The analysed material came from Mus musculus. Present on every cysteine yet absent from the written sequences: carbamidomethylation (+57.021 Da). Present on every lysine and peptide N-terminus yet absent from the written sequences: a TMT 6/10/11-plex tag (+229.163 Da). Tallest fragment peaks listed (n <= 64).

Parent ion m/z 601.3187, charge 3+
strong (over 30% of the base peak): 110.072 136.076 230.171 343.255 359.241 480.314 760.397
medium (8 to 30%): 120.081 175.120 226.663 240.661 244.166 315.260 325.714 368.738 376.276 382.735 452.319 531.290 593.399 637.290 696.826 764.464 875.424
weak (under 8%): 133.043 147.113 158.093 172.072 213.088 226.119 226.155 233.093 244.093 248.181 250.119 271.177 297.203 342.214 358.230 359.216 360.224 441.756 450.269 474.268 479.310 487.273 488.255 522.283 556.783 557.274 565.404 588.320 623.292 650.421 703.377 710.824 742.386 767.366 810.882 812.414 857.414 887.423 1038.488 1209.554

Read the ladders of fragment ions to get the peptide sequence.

Neutral mass 1800.934 Da (precursor m/z 601.3187, 3+).

The y ions, taken from the C-terminus, build up from water plus a proton (19.018):
y1 175.120: +156.102 = R
y3 359.241: +184.121 = a gap that may be A + L/I (this step gives no order)
y4 474.268: +115.027 = D
y5 531.290: +57.022 = G
y7 703.377: +172.087 = a gap that may be A + T (this step gives no order)
y8 760.397: +57.020 = G
y9 875.424: +115.027 = perhaps D
y10 1038.488: +163.064 = Y
y12 1209.554: +171.066 = a gap that may be G + N (this step gives no order)
What remains between the final y ion and the whole peptide (MH+)? 592.39 = a gap that this step does not resolve

b ladder (N-terminus first), start = proton (1.007):
b1 343.255: +342.248 = L/I with the terminal +229.16
b2 480.314: +137.059 = H
b3 593.399: +113.085 = L/I
b4 650.421: +57.022 = G
b5 764.464: +114.043 = N

The steps fix LHLGNY[115.027 Da]G[172.087 Da]GD[184.121 Da]R, where a mass stands for residues that they leave open. Leu and Ile weigh the same, so both are written L.

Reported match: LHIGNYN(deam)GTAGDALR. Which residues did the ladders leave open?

115.027 Da is N(deam), whose residues add up to 115.027.
172.087 Da is TA, whose residues add up to 172.085.
184.121 Da is AL, whose residues add up to 184.121.
Peptide mass: 1800.932 Da (calculated).

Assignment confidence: high
Fragment matches: 175.120 = y1, 359.241 = y3, 474.268 = y4, 531.290 = y5, 703.377 = y7, 760.397 = y8, 875.424 = y9, 1038.488 = y10, 1209.554 = y12, 343.255 = b1, 480.314 = b2, 240.661 = b2++, 593.399 = b3, 297.203 = b3++, 650.421 = b4, 325.714 = b4++, 764.464 = b5, 382.735 = b5++, 158.093 = y1-NH3, 271.177 = y2-NH3, 342.214 = y3-NH3, 742.386 = y8-H2O, 857.414 = y9-H2O, 315.260 = a1, 452.319 = a2, 565.404 = a3, 172.072 = internal-GN, 244.093 = internal-AGD, 110.072 = immonium H, 136.076 = immonium Y, 230.171 = whole tag